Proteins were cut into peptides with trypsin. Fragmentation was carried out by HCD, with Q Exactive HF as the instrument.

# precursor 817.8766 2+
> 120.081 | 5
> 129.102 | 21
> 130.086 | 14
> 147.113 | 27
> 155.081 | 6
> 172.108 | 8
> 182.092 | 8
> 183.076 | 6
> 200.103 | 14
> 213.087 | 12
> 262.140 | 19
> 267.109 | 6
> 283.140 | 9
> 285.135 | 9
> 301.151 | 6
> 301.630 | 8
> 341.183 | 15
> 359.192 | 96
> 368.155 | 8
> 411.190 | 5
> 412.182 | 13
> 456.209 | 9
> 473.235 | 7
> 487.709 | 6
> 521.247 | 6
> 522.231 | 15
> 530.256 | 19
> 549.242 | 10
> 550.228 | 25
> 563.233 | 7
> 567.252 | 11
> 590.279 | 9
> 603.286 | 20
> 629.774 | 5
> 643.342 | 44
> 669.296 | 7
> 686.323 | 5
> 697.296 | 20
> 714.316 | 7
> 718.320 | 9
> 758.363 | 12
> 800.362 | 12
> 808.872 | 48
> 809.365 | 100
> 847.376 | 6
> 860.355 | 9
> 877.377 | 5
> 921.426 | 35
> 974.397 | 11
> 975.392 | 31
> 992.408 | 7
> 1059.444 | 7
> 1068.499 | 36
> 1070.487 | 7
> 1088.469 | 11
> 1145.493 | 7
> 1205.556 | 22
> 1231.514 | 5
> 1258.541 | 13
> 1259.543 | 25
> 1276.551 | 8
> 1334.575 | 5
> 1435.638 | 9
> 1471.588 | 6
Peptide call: QATEHFYDLGNPDK
Probability correct: 99%
Next best: none in contention
Mods: none
Theoretical neutral mass: 1633.7372 Da
Precursor mass error: +0.9 ppm
Explained intensity: 89%
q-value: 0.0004
Observed mass: 1633.739 Da
Assigned peaks:
ion	m/z
imm. F	120.081
y1-18	129.102
y1-17	130.086
y1	147.113
a2	172.108
b2-18	182.092
b2-17	183.076
b2	200.103
internal-PD	213.087
y2	262.140
internal-EH	267.109
b3-18	283.140
internal-HF	285.135
b3	301.151
y3-18	341.183
y3	359.192
internal-TEH	368.155
b4-18	412.182
y4-17	456.209
y4	473.235
b8-18^2+	487.709
y5	530.256
b5-18	549.242
b5-17	550.228
b5	567.252
y10^2+	603.286
b11-18^2+	629.774
y6	643.342
a6	686.323
b6-17	697.296
b6	714.316
y12^2+	718.320
y7	758.363
p-18^2+	808.872
p-17^2+	809.365
b7-17	860.355
b7	877.377
y8	921.426
b8-18	974.397
b8-17	975.392
b8	992.408
y9	1068.499
b9-17	1088.469
b10-17	1145.493
y10	1205.556
b11-18	1258.541
b11-17	1259.543
b11	1276.551
y12	1435.638